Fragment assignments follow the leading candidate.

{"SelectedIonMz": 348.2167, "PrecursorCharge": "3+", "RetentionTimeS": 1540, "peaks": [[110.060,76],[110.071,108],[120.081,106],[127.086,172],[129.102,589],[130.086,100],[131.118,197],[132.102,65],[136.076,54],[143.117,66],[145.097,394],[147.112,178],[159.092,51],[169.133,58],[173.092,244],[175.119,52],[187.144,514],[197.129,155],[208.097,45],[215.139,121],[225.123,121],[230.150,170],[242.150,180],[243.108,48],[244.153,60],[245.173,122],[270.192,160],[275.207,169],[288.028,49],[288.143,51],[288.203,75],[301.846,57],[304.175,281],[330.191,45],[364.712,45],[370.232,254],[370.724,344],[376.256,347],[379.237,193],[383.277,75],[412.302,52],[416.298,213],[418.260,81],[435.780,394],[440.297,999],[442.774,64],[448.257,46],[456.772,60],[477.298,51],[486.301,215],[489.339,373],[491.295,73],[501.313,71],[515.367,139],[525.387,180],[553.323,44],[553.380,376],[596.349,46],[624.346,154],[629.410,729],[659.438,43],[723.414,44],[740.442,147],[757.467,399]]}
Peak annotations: 129.102 is y1-H2O | 130.086 is y1-NH3 | 145.097 is a2 | 147.112 is y1 | 173.092 is b2 | 370.724 is y6-NH3++ | 379.237 is y6++ | 416.298 is y3 | 435.780 is y7++ | 477.298 is y8-H2O++ | 486.301 is y8++ | 515.367 is y4 | 629.410 is y5 | 757.467 is y6
Proposed peptide: ATLQNVLRK [98%]
Share of listed intensity explained: 37%; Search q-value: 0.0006; Taxon: Homo sapiens; Residues the ladder does not order: L7-R8

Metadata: Sample species: Homo sapiens. W6/32 immunoprecipitation of MHC class I from CHAPS lysates, TFA elution, split onto C18 Sep-Pak with 5/20/35/50% ACN or sequential elution, C18 desalting; nanoLC (EASY-nLC 1200, C18-AQ, 44 min) on Orbitrap Exploris 480 / Q Exactive, DDA. Experimental condition: strain: LP-1; material: cell line MHC class I immunopeptides; extract: sequential acetonitrile elution (mix). Take into account that no protease digestion was applied to these peptides. MS2 fragmentation method: HCD.